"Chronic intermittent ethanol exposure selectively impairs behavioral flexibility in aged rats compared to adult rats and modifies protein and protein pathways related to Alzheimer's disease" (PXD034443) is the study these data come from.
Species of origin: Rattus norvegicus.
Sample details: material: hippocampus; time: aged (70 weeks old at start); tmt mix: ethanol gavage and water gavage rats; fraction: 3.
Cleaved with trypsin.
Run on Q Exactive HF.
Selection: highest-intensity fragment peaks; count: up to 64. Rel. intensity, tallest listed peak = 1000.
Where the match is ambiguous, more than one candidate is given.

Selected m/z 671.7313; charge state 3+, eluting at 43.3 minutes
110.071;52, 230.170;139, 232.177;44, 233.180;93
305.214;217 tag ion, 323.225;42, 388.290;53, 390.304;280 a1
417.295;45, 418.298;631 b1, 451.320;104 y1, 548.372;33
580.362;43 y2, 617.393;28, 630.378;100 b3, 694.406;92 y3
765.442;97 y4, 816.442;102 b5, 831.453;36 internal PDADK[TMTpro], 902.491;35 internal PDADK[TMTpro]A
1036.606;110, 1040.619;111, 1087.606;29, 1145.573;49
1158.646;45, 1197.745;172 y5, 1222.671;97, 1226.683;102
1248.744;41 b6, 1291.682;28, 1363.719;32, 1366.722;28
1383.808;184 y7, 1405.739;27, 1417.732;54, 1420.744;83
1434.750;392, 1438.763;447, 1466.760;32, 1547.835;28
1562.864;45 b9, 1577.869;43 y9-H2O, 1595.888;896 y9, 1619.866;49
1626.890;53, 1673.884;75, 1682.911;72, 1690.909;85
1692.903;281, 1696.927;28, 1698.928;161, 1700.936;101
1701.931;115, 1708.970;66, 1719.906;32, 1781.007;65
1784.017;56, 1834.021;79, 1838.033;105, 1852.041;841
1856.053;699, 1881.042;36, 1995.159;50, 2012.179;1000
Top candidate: [TMTpro]-IPDADK[TMTpro]ANEK[TMTpro], secure
Mods: a TMTpro tag on the N-terminus, a TMTpro tag on K6 and a TMTpro tag on K10 | Elemental formula: C70[13C]21H152N16[15N]6O27 | Calculated monoisotopic mass: 2012.1724 Da | Precursor mass error: -0.2 ppm | Explained intensity: 33% | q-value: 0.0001 | Organism: Rattus norvegicus | Order taken from the database: P2-D3, A4-D5